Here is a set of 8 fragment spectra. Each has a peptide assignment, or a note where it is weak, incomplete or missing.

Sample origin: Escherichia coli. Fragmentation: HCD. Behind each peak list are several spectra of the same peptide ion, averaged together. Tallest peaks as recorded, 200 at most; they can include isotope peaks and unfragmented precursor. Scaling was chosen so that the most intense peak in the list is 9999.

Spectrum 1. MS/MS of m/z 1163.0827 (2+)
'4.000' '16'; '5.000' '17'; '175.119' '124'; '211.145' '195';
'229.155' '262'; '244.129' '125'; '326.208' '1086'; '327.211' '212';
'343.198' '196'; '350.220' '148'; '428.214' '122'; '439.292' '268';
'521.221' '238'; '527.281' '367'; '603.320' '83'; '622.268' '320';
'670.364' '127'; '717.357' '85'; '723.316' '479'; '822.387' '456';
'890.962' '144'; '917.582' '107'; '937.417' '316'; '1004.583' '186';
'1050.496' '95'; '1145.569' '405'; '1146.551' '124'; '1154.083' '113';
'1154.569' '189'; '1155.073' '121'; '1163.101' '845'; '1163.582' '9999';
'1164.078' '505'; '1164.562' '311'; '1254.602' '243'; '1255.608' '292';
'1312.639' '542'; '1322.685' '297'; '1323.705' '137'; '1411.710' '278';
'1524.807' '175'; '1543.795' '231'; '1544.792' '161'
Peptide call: TLQSDAGQLVGGHYEVSGHTIR (confidence 0.90)
Order taken from the database: T1-Q3, S4-D5, A6-Q8, G12-V16, S17-I21
Explained peaks: y12 = 1312.639, y11 = 1255.608, y13 = 1411.710, b3 = 343.198, precursor-17^2 = 1154.569, y14 = 1524.807, y17^2 = 890.962, y6 = 670.364, internal-VSG = 244.129, y1 = 175.119, precursor-17^2 13C = 1155.073, precursor-18^2 = 1154.083

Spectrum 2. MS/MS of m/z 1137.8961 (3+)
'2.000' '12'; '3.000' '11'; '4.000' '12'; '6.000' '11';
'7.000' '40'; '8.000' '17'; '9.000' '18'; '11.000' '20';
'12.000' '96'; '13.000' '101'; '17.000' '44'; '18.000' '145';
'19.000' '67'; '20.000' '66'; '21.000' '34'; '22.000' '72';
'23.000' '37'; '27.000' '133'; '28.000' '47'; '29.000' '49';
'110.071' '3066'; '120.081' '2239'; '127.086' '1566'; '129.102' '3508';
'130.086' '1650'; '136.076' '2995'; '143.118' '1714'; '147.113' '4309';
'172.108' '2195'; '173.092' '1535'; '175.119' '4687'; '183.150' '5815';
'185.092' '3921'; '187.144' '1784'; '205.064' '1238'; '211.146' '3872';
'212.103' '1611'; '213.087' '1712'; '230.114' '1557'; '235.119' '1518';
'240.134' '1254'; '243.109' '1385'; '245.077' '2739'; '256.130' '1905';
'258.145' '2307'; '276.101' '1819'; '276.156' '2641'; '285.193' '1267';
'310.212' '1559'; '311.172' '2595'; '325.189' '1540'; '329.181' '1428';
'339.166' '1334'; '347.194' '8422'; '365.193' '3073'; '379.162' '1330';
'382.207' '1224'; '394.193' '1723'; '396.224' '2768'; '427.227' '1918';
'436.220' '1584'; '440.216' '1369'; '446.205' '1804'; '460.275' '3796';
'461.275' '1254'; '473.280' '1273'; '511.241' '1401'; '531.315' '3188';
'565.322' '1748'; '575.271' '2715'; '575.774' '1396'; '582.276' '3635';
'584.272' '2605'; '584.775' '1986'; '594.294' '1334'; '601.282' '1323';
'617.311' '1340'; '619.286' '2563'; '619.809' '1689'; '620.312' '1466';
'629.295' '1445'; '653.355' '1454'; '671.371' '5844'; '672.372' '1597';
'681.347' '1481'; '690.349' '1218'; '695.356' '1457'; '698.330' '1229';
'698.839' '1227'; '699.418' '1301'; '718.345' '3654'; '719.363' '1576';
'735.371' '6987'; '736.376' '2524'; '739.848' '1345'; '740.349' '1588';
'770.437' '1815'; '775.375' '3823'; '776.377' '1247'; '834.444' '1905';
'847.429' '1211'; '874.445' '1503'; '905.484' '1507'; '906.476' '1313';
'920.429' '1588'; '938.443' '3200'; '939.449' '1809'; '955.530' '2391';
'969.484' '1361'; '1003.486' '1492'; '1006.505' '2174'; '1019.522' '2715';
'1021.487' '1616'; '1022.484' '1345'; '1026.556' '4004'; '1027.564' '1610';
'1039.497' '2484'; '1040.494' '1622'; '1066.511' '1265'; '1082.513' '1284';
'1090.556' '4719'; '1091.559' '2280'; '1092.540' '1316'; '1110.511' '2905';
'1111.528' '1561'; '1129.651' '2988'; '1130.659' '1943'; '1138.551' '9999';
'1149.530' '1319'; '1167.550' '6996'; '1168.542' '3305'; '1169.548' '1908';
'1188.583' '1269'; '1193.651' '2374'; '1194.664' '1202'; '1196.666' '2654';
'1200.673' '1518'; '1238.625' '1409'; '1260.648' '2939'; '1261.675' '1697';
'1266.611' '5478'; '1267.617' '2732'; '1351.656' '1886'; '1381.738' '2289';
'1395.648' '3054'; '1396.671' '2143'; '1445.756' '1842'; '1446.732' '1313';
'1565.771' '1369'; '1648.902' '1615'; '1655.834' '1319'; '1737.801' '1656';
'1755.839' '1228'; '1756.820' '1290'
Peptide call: TPGHPEVGYTAGVETTTGPLGQ[+0.9840]GIANAVGM[+15.9949]AIAEK (confidence 0.60) or TPGHPEVGYTAGVETTTGPLGQGIAN[+0.9840]AVGM[+15.9949]AIAEK (confidence 0.40)
Too few site-determining ions to place the modification firmly.
Explained peaks for the leading candidate: y3 = 347.194, b12 = 1167.550, y7 = 735.371, y7-64 = 671.371, internal-PL-28 = 183.150, b13 = 1266.611, y11 = 1090.556, y1 = 147.113, y11-64 = 1026.556, internal-PL = 211.146, b8 = 775.375, y4 = 460.275, b7 = 718.345, y1-18 = 129.102, b12 13C = 1168.542, b9 = 938.443, y5 = 531.315, immonium H = 110.071, b14 = 1395.648, immonium Y = 136.076, y13 = 1260.648, b11 = 1110.511, b13 13C = 1267.617, b12-18^2 = 575.271, y10 = 1019.522, y13-64 = 1196.666, y2 = 276.156, b12^2 = 584.272, b6 = 619.286, y7 13C = 736.376, b10 = 1039.497, y10-64 = 955.530, y2-18 = 258.145, y11 13C = 1091.559, b14 13C = 1396.671, b12^2 13C = 584.775, b12 13C2 = 1169.548, b3 = 256.130, y8 = 834.444, internal-GM[+15.9949]A = 276.101, y8-64 = 770.437, b9 13C = 939.449, b18-18 = 1737.801, y1-17 = 130.086, b10 13C = 1040.494, b10-18 = 1021.487, internal-TAG-18 = 212.103, y11-64 13C = 1027.564, y7-64 13C = 672.372, b15-18^2 13C = 740.349, b9-18 = 920.429, b11 13C = 1111.528, internal-TAG = 230.114, internal-GPLG = 325.189, internal-TA = 173.092, internal-HP = 235.119, y9 = 905.484, y14^2 = 695.356, y3-18 = 329.181, a13 = 1238.625, b10-18^2 = 511.241, b12-18^2 13C = 575.774, b15-18^2 = 739.848, b10-18 13C = 1022.484, internal-PGHPEV = 617.311, b6-18 = 601.282, b12-18 = 1149.530, y34^2 = 1655.834, y9 13C = 906.476, y15 = 1446.732, b18 13C = 1756.820, b25-17^2 = 1188.583, y4 13C = 461.275, b8 13C = 776.377, internal-GM[+15.9949] = 205.064, b14^2 = 698.330, b18 = 1755.839, b14^2 13C = 698.839, a7 = 690.349

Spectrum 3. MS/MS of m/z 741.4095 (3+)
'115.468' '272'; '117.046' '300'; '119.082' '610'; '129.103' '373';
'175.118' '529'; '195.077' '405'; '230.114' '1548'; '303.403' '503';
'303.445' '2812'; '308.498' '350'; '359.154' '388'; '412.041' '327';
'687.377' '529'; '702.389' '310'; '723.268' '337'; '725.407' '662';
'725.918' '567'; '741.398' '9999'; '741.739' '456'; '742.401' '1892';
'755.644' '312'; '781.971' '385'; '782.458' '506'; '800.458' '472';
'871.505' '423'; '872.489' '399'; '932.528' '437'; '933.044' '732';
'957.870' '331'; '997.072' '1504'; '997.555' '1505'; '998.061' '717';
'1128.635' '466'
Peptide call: TQESTLLHAIEKALGIDQVR (confidence 0.90)
Order taken from the database: T1-Q2, S4-L6, H8-I10, E11-K12, G15-V19
Explained peaks: precursor^3 = 741.398, b2 = 230.114, y18^2 = 997.072, y17^2 13C = 933.044, y13^2 = 725.407, y13^2 13C = 725.918, y1 = 175.118, y6 = 687.377, y7-18 = 782.458, y7 = 800.458, y10 = 1128.635, precursor^3 13C = 741.739, y17^2 = 932.528, y8 = 871.505, b3 = 359.154, y14^2 = 781.971

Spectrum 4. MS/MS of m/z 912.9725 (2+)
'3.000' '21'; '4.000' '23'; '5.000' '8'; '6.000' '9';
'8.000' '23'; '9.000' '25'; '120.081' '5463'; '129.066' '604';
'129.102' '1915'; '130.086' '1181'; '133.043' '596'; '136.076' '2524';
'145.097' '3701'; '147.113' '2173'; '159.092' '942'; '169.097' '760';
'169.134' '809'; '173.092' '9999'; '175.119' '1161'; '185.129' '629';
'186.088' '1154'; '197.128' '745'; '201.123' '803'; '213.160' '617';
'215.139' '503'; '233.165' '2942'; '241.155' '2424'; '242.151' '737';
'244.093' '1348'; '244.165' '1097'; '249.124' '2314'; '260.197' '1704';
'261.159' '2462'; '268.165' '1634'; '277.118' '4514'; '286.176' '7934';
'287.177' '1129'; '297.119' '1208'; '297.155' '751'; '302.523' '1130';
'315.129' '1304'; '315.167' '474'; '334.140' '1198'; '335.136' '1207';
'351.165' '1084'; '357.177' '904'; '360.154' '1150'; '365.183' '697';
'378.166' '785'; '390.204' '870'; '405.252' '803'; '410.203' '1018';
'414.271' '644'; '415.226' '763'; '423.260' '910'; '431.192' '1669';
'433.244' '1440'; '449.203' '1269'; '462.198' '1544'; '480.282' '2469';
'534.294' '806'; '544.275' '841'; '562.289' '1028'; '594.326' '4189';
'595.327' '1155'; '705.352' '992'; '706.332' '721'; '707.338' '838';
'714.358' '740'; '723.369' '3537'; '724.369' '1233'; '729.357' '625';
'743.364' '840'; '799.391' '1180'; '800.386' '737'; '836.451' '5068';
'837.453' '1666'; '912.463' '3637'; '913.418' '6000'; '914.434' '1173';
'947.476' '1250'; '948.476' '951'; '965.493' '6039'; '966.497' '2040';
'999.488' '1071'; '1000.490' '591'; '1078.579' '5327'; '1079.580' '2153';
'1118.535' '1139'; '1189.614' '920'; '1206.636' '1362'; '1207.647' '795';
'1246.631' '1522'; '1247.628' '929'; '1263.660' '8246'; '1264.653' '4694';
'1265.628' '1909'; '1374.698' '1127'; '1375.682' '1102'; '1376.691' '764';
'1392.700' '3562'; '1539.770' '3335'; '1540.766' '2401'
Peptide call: TAIFEGQLELENGYIK (confidence 0.99)
Order taken from the database: T1-A2
Explained peaks: b2 = 173.092, y11 = 1263.660, b3 = 286.176, y8 = 965.493, immonium F = 120.081, y9 = 1078.579, y7 = 836.451, y11 13C = 1264.653, internal-FE = 277.118, y5 = 594.326, a2 = 145.097, y12 = 1392.700, y6 = 723.369, y13 = 1539.770, internal-IF-28 = 233.165, immonium Y = 136.076, y4 = 480.282, internal-IF = 261.159, y13 13C = 1540.766, internal-FE-28 = 249.124, y1 = 147.113, y9 13C = 1079.580, y8 13C = 966.497, y1-18 = 129.102, y2 = 260.197, y7 13C = 837.453, b3-18 = 268.165, internal-FEGQ = 462.198, y11-17 = 1246.631, b4 = 433.244, y10 = 1206.636, internal-EN = 244.093, internal-EGQ = 315.129, y8-18 = 947.476, y6 13C = 724.369, internal-EGQ-18 = 297.119, internal-NGY = 335.136, internal-FEG = 334.140, y1-17 = 130.086, y5 13C = 595.327, internal-GQ = 186.088, b3 13C = 287.177, y12-18 = 1374.698, y12-17 = 1375.682, b5 = 562.289, y6-18 = 705.352, y8-18 13C = 948.476, y11-17 13C = 1247.628, y10-17 = 1189.614, y3 = 423.260, internal-LEN = 357.177, internal-IFE = 390.204, b5-18 = 544.275, a5 = 534.294, y3-18 = 405.252, y10 13C = 1207.647, y12-17 13C = 1376.691, internal-QL = 242.151, internal-AI = 185.129, b7-18 = 729.357

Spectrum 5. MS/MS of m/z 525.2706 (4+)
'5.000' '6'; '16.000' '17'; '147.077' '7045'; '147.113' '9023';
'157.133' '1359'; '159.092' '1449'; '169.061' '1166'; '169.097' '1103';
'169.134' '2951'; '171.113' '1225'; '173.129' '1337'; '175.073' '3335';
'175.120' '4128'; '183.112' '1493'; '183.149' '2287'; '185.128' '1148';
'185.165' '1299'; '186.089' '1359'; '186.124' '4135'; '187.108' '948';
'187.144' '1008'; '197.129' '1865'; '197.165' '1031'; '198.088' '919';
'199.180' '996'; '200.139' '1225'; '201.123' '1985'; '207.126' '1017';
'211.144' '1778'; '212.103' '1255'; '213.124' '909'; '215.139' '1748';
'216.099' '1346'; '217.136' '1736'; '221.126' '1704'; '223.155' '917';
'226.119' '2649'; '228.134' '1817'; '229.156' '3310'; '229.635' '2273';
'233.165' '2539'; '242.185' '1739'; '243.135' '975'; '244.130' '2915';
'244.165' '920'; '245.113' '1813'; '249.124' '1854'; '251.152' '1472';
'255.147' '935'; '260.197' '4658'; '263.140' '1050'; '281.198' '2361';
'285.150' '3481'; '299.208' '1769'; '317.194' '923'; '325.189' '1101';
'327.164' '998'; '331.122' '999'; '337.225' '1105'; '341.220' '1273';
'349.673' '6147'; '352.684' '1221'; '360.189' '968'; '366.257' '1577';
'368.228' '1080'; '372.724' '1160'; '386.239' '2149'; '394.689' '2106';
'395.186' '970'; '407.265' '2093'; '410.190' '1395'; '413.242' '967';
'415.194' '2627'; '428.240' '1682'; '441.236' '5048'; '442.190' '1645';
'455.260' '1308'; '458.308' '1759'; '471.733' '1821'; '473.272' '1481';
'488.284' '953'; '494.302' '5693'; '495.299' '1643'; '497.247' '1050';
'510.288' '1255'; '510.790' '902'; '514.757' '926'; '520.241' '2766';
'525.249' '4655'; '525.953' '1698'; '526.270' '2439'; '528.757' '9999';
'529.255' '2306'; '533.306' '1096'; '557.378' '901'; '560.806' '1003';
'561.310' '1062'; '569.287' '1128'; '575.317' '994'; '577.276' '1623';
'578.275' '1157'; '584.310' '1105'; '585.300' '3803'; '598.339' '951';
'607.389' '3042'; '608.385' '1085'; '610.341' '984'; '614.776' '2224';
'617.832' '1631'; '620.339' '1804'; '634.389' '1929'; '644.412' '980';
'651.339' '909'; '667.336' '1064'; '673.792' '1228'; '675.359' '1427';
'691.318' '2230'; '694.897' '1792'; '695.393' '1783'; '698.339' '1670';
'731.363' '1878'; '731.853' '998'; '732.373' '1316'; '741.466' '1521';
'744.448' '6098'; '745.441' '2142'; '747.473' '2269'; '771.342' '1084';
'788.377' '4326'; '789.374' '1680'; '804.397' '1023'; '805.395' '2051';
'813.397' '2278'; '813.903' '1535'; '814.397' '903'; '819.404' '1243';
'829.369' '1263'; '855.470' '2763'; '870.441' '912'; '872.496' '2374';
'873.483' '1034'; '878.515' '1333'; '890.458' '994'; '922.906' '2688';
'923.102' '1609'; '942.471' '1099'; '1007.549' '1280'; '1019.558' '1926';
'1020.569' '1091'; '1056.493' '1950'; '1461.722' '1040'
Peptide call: SSGKLFEDNTFQHISFIK (confidence 0.99)
Order taken from the database: G3-K4
Explained peaks: y1 = 147.113, a2 = 147.077, y6 = 744.448, y4 = 494.302, y2 = 260.197, b2 = 175.073, y5 = 607.389, y7-17 = 855.470, internal-FQHI = 526.270, y7 = 872.496, y13^2 = 813.397, internal-SGKL = 386.239, y6 13C = 745.441, y3 = 407.265, y8 = 1019.558, b7-18 = 731.363, b5-18^2 = 228.134, b6 = 620.339, internal-GKL = 299.208, y2-18 = 242.185, y7-17^2 = 428.240, y4 13C = 495.299, y10^2 = 617.832, y13^2 13C = 813.903, b5 = 473.272, y11^2 = 675.359, b7-18 13C = 732.373, b5-18 = 455.260, y8^2 = 510.288, y6^2 = 372.724, y8 13C = 1020.569, y5 13C = 608.385, y9^2 13C = 561.310, y12-17 = 1461.722, y13-18^2 = 804.397, y9^2 = 560.806, internal-DNT = 331.122, b4 = 360.189, y13^2 13C2 = 814.397, y8^2 13C = 510.790

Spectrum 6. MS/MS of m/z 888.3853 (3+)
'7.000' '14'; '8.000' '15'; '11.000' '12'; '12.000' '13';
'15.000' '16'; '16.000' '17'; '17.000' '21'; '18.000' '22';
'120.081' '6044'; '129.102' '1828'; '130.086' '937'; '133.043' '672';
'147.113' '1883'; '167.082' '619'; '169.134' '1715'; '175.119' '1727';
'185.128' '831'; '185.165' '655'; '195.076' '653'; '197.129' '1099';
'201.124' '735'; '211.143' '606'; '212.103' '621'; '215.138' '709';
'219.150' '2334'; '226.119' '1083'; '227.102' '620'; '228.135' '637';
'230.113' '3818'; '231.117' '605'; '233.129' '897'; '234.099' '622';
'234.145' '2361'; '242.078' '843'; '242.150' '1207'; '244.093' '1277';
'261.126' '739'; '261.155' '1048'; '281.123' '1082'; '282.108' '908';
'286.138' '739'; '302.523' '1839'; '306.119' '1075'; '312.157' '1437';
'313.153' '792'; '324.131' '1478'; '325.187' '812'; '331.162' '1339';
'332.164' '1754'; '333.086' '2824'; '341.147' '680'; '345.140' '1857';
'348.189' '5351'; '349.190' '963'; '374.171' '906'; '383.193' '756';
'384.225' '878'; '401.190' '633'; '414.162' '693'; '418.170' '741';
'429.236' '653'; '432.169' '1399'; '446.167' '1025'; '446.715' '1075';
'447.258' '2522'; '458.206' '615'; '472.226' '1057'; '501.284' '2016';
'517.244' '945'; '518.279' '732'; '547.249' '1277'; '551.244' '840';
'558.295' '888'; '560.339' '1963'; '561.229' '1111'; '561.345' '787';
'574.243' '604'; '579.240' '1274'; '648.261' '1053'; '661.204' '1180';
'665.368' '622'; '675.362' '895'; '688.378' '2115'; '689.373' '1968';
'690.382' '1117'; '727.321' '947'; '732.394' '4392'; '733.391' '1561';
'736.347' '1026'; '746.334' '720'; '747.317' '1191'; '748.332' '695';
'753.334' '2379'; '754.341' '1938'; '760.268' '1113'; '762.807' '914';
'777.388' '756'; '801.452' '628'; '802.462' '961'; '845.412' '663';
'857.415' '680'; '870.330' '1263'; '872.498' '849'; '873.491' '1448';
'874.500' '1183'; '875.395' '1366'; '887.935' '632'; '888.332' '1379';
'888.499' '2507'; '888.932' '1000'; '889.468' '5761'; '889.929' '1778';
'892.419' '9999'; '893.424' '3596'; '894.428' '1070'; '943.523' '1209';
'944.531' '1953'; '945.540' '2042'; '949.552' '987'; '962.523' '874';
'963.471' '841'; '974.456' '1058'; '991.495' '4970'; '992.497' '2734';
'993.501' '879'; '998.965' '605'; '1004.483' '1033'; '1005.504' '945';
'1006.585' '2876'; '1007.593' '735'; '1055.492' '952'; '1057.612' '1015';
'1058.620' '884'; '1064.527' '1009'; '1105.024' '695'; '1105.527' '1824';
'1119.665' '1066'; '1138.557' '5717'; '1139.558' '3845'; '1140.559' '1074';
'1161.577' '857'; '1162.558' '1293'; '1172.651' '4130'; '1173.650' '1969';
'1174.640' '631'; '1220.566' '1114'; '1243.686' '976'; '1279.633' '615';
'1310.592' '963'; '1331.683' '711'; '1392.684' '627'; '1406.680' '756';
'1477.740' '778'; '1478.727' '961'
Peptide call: TQDSFSVDDN[+0.9840]GSGN[+0.9840]VFVC[+57.0215]GDLVNSK (confidence 0.99)
Order taken from the database: T1-Q2, S6-V15
Explained peaks: y8 = 892.419, immonium F = 120.081, y10 = 1138.557, y3 = 348.189, y9 = 991.495, y7 = 732.394, y10 13C = 1139.558, b2 = 230.113, y8 13C = 893.424, internal-C[+57.0215]GD = 333.086, y9 13C = 992.497, y4 = 447.258, y2 = 234.145, y5 = 560.339, y1 = 147.113, b3 = 345.140, y1-18 = 129.102, y7 13C = 733.391, b4 = 432.169, y8-17 = 875.395, y3-17 = 331.162, internal-QD = 244.093, b5 = 579.240, b7-18 = 747.317, b5-18 = 561.229, y8^2 = 446.715, y10 13C2 = 1140.559, y8 13C2 = 894.428, y9-17 = 974.456, b6-18 = 648.261, internal-C[+57.0215]GDL = 446.167, y3 13C = 349.190, y1-17 = 130.086, y6 = 675.362, y9 13C2 = 993.501, a5 = 551.244, y5 13C = 561.345, internal-GDL = 286.138, b7-18 13C = 748.332, b4-18 = 414.162, immonium C(cam) = 133.043, b2-18 = 212.103, b2 13C = 231.117

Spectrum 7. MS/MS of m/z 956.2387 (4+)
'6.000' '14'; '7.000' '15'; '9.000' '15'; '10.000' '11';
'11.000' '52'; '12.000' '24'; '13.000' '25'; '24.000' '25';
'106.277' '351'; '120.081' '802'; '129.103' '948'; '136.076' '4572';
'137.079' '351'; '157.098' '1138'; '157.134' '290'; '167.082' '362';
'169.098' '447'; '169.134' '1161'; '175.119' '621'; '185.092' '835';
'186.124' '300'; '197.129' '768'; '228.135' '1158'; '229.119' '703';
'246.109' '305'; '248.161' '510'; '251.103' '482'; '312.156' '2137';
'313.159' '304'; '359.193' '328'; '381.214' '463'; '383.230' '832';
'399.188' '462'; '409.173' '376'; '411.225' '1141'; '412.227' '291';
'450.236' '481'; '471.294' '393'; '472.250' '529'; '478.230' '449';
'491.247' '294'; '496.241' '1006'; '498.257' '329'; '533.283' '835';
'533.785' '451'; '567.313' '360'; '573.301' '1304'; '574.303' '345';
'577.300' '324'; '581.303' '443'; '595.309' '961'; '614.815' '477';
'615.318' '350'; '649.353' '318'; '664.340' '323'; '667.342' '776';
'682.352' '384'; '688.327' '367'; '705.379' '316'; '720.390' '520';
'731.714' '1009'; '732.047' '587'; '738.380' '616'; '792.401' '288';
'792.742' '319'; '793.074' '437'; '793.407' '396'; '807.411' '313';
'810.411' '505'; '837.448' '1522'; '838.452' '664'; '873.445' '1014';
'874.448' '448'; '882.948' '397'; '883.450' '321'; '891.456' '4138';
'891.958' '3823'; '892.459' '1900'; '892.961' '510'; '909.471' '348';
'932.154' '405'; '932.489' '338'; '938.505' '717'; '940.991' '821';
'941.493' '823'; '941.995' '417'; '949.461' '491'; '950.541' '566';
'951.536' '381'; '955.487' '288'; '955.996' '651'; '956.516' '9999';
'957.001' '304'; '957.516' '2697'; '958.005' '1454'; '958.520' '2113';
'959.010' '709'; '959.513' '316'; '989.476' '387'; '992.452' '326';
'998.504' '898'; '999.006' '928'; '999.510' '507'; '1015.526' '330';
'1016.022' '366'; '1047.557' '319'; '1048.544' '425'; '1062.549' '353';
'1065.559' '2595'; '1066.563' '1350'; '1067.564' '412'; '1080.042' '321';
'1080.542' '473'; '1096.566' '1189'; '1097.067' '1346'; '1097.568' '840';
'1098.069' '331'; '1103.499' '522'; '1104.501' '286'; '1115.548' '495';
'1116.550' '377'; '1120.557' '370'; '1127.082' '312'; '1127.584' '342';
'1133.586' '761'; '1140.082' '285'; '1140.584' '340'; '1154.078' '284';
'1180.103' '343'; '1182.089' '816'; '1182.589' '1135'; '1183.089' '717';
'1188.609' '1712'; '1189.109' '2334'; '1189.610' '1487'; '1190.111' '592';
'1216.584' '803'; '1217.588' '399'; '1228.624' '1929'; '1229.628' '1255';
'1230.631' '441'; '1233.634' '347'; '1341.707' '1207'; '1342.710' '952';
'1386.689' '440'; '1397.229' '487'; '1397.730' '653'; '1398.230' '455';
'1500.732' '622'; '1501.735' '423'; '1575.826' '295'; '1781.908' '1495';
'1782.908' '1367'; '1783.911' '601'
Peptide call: TSGLLGEQYLALNVGFEDPELGTAILKDGDTIQDTK (confidence 0.90)
Order taken from the database: T1-G3, L5-Y9, L12-V14, G15-F16, P19-L21, G22-I25, D28-D30, T31-I32, Q33-D34, T35-K36
Explained peaks: immonium Y = 136.076, y18^2 13C = 958.520, y18^2 = 958.005, y22^2 13C = 1182.589, y1-18 = 129.103, y22^2 = 1182.089, immonium F = 120.081, b11 = 1133.586, y22^2 13C2 = 1183.089, y18^2 13C2 = 959.010, y2 = 248.161, b9 = 949.461, y20^2 13C = 1080.542, y10 = 1120.557, y19^2 13C = 1016.022, b10 = 1062.549, immonium Y 13C = 137.079, y11 = 1233.634, y19^2 = 1015.526, internal-PELGT = 498.257, b4 = 359.193, y9 = 992.452, y20^2 = 1080.042, y6 = 705.379, y18^2 13C3 = 959.513, b3 = 246.109, y15 = 1575.826, y4 = 491.247

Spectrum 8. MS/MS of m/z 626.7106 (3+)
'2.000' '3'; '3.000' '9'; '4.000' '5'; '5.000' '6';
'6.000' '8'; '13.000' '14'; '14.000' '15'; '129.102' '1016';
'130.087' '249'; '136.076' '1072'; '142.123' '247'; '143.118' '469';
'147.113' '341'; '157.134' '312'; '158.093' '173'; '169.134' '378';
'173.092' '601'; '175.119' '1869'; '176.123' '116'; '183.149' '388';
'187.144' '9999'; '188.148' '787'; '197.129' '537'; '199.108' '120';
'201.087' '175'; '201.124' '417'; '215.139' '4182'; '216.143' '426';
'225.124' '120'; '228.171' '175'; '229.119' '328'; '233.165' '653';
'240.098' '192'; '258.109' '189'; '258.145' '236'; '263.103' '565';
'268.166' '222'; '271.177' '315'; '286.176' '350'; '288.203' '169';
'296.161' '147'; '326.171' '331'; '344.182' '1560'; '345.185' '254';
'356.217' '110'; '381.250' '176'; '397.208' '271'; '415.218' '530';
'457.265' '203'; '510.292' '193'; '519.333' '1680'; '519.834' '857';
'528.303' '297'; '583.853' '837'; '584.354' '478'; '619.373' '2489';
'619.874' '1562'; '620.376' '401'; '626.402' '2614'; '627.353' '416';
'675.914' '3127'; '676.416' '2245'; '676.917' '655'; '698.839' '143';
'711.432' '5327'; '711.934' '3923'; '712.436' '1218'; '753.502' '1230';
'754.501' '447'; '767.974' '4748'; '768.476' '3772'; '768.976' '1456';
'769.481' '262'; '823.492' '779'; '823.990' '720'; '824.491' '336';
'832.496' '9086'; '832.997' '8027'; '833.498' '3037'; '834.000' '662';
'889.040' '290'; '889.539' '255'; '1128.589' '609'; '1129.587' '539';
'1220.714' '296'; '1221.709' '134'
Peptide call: TLELALAEQRPVVAVIR (confidence 0.99)
Order taken from the database: Q9-R10, P11-V15
Explained peaks: a2 = 187.144, y15^2 = 832.496, y15^2 13C = 832.997, y13^2 = 711.432, y14^2 = 767.974, b2 = 215.139, y13^2 13C = 711.934, y14^2 13C = 768.476, y12^2 = 675.914, y15^2 13C2 = 833.498, y11^2 = 619.373, y12^2 13C = 676.416, y1 = 175.119, y9^2 = 519.333, y11^2 13C = 619.874, b3 = 344.182, y14^2 13C2 = 768.976, y7 = 753.502, y13^2 13C2 = 712.436, y9^2 13C = 519.834, y10^2 = 583.853, a2 13C = 188.148, y15-18^2 = 823.492, y15-18^2 13C = 823.990, y15^2 13C3 = 834.000, y12^2 13C2 = 676.917, internal-AE-28 = 173.092, b2-18 = 197.129, y10^2 13C = 584.354, y7 13C = 754.501, b2 13C = 216.143, y11^2 13C2 = 620.376, y15-18^2 13C2 = 824.491, b3-18 = 326.171, y2-17 = 271.177, b5 = 528.303, y11-17 = 1220.714, y16^2 = 889.040, y14^2 13C3 = 769.481, y16^2 13C = 889.539, b3 13C = 345.185, b4 = 457.265, b5-18 = 510.292, internal-EQ-18 = 240.098, internal-EQ = 258.109, internal-AE = 201.087, y1-17 = 158.093, y2 = 288.203, y11-17 13C = 1221.709, y1 13C = 176.123, internal-LEL = 356.217